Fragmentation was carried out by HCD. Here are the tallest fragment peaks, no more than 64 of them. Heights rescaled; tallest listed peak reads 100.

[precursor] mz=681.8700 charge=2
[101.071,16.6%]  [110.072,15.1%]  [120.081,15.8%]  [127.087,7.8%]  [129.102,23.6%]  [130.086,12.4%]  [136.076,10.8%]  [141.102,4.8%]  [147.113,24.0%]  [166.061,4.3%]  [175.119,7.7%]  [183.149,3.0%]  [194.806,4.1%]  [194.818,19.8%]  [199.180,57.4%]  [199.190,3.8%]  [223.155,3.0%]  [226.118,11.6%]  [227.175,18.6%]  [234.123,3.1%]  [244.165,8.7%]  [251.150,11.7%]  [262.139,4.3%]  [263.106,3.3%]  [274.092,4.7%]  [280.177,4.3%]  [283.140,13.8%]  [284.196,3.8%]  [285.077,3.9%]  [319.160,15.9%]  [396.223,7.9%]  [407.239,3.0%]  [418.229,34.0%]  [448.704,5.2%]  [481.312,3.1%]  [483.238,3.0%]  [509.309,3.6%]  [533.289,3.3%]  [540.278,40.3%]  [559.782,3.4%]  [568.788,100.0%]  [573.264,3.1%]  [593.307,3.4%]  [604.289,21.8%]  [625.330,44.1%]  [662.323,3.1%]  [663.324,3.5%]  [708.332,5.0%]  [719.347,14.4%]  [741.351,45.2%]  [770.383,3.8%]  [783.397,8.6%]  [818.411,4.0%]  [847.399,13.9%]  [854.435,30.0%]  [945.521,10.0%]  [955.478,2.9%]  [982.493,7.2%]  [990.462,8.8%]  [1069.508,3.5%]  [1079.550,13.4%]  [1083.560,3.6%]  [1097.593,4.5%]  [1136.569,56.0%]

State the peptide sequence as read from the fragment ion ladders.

The precursor ion at m/z 681.8700 carries charge 2+, so its neutral mass is 1361.725 Da.

y ladder as read from the C-terminus, with water plus a proton (19.018) as the base:
y1 147.113: +128.095 = K
y2 262.139: +115.026 = D
y3 319.160: +57.021 = G
y4 418.229: +99.069 = V
y 604.289: +186.060 = a gap (could be W, or A + D, or E + G, in either order)
y 741.351: +137.062 = H
y 854.435: +113.084 = L/I
y 982.493: +128.058 = Q
y 1079.550: +97.057 = P
y 1136.569: +57.019 = G
The last y ion falls 226.16 short of MH+, which corresponds to perhaps L/I + L/I

b ladder (N-terminus first), start = proton (1.007):
b2 227.175: +226.168 = perhaps L/I + L/I
b3 284.196: +57.021 = G
b5 509.309: +225.113 = a gap (could be P + Q, in either order)
b 945.521: +436.212 = a stretch that the mass alone does not identify

Sequence with mass gaps: {226.168}GPQLH{186.060}VGDK. Each L may be isoleucine.

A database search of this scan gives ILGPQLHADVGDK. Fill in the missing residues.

Gap 226.168 -> IL (226.168)
Gap 186.060 -> AD (186.064)
Its calculated mass is 1361.730 Da, and the precursor gives 1361.725.

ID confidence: secure
Labelled peaks: 147.113 -> y1 +K, 262.139 -> y2 +D, 319.160 -> y3 +G, 418.229 -> y4 +V, 604.289 -> y6 +AD, 741.351 -> y7 +H, 854.435 -> y8 +L, 982.493 -> y9 +Q, 1079.550 -> y10 +P, 540.278 -> y10++, 1136.569 -> y11 +G, 568.788 -> y11++, 625.330 -> y12++ +L, 227.175 -> b2 +IL, 284.196 -> b3 +G, 509.309 -> b5 +PQ, 945.521 -> b9, 129.102 -> y1-H2O, 130.086 -> y1-NH3, 483.238 -> y9-NH3++, 559.782 -> y11-H2O++, 199.180 -> a2, 481.312 -> a5, 223.155 -> int. LH-CO, 226.118 -> int. PQ, 251.150 -> int. LH, 283.140 -> int. GPQ, 396.223 -> int. LGPQ, 662.323 -> int. PQLHAD, 101.071 -> imm. Q, 110.072 -> imm. H